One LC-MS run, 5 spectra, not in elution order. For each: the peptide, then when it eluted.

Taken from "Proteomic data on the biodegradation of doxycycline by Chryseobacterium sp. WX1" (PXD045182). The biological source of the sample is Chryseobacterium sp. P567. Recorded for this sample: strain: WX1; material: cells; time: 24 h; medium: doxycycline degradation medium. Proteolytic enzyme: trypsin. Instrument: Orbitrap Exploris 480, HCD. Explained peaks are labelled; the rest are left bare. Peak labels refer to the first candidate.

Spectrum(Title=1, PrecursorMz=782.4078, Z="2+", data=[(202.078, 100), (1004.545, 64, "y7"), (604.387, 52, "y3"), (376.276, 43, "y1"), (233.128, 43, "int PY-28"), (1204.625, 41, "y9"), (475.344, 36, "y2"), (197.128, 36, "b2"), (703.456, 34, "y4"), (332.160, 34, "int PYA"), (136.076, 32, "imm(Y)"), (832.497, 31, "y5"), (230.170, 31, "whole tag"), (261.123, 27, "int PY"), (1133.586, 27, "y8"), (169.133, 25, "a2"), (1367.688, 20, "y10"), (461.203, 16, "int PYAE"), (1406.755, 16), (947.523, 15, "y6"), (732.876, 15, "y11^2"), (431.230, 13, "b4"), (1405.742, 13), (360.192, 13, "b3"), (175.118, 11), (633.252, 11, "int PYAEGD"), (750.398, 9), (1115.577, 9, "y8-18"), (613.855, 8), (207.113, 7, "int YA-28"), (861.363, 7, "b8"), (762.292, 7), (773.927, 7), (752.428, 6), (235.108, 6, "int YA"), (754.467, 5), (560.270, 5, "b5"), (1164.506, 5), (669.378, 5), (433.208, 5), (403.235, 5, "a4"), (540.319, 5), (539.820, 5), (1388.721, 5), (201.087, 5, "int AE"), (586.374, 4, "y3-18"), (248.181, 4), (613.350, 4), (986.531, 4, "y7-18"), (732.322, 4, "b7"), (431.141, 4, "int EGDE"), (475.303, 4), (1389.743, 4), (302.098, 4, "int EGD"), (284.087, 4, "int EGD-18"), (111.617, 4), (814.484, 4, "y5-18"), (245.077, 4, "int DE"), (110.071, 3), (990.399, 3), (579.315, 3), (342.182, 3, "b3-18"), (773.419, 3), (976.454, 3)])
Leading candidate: VPYAEGDEVEVK[TMT6plex] (near certain)
RT: 23.1 min

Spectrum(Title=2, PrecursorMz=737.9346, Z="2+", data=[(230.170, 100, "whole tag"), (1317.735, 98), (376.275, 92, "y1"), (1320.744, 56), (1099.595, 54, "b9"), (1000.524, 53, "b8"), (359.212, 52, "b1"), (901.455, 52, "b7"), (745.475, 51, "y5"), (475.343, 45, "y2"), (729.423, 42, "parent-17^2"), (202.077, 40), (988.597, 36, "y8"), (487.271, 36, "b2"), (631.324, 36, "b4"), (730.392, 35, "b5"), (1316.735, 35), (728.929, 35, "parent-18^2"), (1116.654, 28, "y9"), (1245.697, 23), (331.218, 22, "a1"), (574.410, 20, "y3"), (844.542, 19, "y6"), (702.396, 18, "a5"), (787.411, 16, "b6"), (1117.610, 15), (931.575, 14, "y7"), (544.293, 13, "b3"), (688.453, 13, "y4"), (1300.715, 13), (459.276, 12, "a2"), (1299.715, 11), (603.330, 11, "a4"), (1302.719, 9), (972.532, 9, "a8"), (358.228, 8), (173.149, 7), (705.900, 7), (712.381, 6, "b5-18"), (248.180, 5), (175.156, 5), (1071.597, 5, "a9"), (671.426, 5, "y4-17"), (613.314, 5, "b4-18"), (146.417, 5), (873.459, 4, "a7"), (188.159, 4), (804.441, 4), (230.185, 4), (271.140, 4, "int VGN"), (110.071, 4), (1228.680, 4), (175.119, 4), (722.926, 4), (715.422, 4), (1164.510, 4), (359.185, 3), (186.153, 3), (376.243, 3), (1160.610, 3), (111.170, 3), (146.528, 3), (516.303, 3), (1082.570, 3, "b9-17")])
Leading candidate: [TMT6plex]-Q[Deamidated]QGSVGNVVK[TMT6plex] (near certain)
RT: 20.8 min

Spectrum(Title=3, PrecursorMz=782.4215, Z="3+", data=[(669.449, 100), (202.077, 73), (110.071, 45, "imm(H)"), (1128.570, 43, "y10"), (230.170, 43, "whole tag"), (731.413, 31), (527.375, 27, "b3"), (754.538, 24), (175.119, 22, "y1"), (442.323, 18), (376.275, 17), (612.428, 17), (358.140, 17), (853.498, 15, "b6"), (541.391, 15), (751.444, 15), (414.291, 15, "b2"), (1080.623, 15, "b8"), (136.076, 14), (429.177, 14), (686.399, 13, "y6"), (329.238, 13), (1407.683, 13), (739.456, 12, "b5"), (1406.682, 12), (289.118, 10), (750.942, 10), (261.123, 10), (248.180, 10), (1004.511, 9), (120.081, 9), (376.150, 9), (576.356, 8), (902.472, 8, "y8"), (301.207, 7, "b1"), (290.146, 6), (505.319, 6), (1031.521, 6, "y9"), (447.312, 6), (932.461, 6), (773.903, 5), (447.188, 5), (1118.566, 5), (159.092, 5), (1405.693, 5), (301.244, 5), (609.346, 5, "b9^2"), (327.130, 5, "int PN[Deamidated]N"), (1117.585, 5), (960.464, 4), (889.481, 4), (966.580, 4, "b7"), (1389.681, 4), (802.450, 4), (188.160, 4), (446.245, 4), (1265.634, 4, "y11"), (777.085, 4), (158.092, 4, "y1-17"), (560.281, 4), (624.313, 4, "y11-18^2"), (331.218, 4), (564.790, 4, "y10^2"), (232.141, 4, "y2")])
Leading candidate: [TMT6plex]-AIIPN[Deamidated]NINHPESEPMIIGR (very likely)
RT: 33.4 min

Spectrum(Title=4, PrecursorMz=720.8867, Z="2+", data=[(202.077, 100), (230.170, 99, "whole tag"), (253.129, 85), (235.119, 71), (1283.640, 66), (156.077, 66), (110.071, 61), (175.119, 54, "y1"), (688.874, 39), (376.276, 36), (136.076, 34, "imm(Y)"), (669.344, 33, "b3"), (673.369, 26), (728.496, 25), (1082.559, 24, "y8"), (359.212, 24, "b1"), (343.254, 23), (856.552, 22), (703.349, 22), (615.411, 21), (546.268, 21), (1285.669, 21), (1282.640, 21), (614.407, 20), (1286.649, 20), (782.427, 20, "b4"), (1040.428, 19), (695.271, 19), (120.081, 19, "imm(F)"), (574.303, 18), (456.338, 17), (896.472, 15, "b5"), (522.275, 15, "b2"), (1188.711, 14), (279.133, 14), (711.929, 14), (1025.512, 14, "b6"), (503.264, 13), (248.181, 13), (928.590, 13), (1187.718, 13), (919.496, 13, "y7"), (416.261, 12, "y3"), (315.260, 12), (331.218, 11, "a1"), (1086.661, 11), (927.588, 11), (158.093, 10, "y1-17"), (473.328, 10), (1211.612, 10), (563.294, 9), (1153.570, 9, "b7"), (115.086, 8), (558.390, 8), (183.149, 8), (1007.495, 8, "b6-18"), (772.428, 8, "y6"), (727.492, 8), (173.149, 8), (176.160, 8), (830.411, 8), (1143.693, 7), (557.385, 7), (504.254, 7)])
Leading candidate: [TMT6plex]-EYFLNQ[Deamidated]QIR (near certain)
RT: 31.5 min

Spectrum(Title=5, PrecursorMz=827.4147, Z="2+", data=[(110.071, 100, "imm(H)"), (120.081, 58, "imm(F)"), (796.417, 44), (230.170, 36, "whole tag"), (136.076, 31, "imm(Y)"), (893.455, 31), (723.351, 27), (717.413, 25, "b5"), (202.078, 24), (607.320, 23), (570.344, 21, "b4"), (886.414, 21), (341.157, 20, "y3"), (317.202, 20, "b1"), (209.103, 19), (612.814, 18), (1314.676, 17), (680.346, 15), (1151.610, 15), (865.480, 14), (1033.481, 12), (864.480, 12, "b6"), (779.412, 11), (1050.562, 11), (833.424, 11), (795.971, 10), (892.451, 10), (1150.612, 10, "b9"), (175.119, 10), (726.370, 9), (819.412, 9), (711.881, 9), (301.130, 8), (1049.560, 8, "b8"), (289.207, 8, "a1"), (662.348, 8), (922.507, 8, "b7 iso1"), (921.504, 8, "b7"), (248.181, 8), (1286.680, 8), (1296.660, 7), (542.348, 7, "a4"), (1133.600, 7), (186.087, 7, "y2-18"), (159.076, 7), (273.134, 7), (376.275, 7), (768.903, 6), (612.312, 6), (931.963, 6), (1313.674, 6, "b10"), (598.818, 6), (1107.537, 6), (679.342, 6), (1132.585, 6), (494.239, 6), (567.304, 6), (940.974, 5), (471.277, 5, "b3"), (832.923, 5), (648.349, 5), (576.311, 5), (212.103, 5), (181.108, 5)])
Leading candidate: [TMT6plex]-SPGVFFGQTYHAN (near certain)
RT: 32.4 min